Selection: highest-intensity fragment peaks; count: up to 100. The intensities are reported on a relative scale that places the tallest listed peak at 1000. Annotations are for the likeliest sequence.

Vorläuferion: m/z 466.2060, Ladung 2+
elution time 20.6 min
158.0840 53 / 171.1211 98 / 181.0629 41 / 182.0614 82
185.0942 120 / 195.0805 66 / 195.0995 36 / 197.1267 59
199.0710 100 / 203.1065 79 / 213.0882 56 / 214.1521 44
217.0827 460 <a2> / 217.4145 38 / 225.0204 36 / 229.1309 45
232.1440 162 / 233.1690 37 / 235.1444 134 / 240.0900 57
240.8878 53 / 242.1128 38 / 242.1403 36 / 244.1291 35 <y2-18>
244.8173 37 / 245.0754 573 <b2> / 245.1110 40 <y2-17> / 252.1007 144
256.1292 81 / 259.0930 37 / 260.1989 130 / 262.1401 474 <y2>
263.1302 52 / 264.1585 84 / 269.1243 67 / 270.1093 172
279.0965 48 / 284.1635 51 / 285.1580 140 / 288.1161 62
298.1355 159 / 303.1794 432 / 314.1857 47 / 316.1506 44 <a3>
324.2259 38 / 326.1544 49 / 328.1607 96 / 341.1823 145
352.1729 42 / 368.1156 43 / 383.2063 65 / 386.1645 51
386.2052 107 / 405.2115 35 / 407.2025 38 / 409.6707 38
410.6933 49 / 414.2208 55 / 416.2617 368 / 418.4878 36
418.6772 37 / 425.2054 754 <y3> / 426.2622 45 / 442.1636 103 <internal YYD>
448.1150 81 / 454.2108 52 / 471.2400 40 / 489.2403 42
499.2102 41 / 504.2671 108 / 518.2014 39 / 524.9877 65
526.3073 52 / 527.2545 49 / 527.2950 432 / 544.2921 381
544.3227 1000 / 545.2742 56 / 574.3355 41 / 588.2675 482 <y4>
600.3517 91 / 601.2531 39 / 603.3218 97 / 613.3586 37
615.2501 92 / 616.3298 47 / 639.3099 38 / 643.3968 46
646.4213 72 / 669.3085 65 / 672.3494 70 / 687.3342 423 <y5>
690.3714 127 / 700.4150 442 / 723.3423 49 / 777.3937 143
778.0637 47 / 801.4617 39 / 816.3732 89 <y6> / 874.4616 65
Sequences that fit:
1. DEVYYDK (95%)
Mods: none
Theoretical neutral mass: 930.3971 Da
Mass error: +0.4 ppm
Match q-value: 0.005
Stretches of unproven order: D6-K7

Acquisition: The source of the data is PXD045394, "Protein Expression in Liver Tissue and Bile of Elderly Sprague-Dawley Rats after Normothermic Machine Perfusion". The sample under study is from Rattus norvegicus. The study asks how donor age affects liver graft quality during normothermic ex vivo machine perfusion. Livers from 3- and 12-month-old rats were either perfused for 6 hours at 37 °C or kept in static cold storage as reference (6 per group). Liver tissue and bile after perfusion were analysed by label-free proteomics. The sample: strain: Sprague-Dawley; material: liver tissue. Protease: trypsin. Instrument used: impact II.